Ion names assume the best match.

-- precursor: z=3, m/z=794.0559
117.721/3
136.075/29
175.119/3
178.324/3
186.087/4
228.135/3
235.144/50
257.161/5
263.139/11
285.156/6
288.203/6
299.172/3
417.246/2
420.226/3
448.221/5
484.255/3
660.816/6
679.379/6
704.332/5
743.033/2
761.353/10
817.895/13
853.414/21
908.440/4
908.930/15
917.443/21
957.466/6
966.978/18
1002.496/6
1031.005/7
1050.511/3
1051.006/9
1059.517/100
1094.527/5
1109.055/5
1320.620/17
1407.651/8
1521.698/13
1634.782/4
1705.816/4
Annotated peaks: 175.119 -> y1 +R, 288.203 -> y2 +L, 417.246 -> y3 +E, 679.379 -> y5 +YV, 957.466 -> y7 +YD, 1094.527 -> y8 +H, 1320.620 -> y10 +PE, 660.816 -> y10 2+, 1407.651 -> y11 +S, 704.332 -> y11 2+, 1521.698 -> y12 +N, 761.353 -> y12 2+, 1634.782 -> y13 +I, 817.895 -> y13 2+, 1705.816 -> y14 +A, 853.414 -> y14 2+, 917.443 -> y15 2+ +Q, 966.978 -> y16 2+ +V, 1002.496 -> y17 2+ +A, 1031.005 -> y18 2+ +G, 1059.517 -> y19 2+ +G, 1109.055 -> y20 2+ +V, 263.139 -> b2 +YV, 448.221 -> b5 +GGA, 908.440 -> y15-H2O 2+, 908.930 -> y15-NH3 2+, 1050.511 -> y19-H2O 2+, 1051.006 -> y19-NH3 2+, 235.144 -> a2, 420.226 -> a5, 186.087 -> internal GGA, 228.135 -> internal VQ, 285.156 -> internal VGGA, 299.172 -> internal AVQ, 136.075 -> imm. Y
Shortlist:
1. YVGGAVQAINSPEHYDYVELR | very high
PTMs: none
Chemical formula: C107H158N28O34
Calculated mass: 2379.1495 Da
Error: -1.5 ppm
Intensity explained: 96%
Cleavages seen: 17 of 20

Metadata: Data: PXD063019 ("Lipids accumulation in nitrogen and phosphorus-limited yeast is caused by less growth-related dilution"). Species in the dataset: Yarrowia lipolytica and Rhodotorula toruloides. Sample details: strain: IFO0880; material: cells; method: label-free data-dependent acquisition, Orbitrap Fusion Lumos. enzyme=trypsin. Peptide fragmentation: HCD.